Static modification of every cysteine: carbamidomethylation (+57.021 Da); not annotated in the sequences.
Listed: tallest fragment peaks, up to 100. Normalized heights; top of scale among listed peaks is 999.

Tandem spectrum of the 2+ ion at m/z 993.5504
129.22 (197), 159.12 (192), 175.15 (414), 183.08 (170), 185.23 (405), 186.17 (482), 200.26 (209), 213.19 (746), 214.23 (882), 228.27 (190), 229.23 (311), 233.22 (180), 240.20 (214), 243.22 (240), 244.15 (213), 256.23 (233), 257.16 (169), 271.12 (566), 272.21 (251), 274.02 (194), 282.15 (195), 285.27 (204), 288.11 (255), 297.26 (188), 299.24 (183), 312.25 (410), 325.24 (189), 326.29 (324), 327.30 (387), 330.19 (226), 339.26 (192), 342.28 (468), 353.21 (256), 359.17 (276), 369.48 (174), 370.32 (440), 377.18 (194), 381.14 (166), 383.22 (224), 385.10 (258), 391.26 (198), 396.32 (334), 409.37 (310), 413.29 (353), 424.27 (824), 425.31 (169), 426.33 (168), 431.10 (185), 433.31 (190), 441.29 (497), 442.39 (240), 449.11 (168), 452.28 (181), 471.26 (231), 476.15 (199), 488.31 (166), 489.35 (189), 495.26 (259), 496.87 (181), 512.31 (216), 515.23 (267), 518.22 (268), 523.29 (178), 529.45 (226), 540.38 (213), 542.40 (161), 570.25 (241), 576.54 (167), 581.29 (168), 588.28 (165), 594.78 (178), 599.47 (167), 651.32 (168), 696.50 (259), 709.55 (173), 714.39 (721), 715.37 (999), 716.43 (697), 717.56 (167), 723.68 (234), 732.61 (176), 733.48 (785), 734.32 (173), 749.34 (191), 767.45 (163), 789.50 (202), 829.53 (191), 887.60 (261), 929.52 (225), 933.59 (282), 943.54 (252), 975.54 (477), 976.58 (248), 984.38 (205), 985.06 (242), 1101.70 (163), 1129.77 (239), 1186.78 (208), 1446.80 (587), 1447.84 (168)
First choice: NVGVAVPYGPVTVPVQHPR, confident, 99%
Modified residues: none
Calculated mass: 1985.0847 Da
Explained intensity: 38%
Bond coverage: 12 of 18
Measured neutral mass: 1985.086 Da
Order taken from the database: N1-V2, P7-Y8, P10-V11, T12-V13, P14-Q16
Peak annotations: y1 = 175.15 | y2 = 272.21 | y3 = 409.37 | y6 = 733.48 | y8 = 933.59 | y10 = 1129.77 | y11 = 1186.78 | y13 = 1446.80 | b2 = 214.23 | b3 = 271.12 | b4 = 370.32 | b5 = 441.29 | b6 = 540.38 | y3-H2O = 391.26 | y6-H2O = 715.37 | b4-NH3 = 353.21 | b5-NH3 = 424.27 | b6-NH3 = 523.29 | a2 = 186.17 | a3 = 243.22 | a4 = 342.28 | a5 = 413.29 | a6 = 512.31 | a9 = 829.53 | b5-NH3 13C = 425.31 | y6 13C = 734.32 | y13 13C = 1447.84

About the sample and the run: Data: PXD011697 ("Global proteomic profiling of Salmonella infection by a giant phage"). The sample: organism: Salmonella enterica serovar Typhimurium; material: cells; medium: M9CA medium with glucose. Protease: trypsin. The data come from Orbitrap Fusion Lumos. Fragments were measured at unit resolution, so match them within 0.5 m/z.